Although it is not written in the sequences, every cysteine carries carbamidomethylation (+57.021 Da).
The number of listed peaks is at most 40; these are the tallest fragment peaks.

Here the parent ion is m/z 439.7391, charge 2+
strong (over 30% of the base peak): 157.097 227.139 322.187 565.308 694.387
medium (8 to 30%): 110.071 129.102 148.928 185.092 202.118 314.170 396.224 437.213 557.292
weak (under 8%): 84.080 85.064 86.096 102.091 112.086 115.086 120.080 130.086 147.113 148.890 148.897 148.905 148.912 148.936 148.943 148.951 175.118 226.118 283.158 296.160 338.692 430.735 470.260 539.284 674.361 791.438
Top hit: no reliable match

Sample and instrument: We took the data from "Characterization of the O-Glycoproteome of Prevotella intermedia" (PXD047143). This sample is of Prevotella intermedia ATCC 25611 = DSM 20706 origin. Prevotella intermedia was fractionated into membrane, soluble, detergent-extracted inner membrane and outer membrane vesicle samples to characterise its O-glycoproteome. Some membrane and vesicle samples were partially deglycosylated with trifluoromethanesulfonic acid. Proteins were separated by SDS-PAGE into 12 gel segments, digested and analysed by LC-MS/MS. Recorded for this sample: strain: ATCC 25611. The peptides come from proteins digested with trypsin. MS used: Orbitrap Fusion Lumos.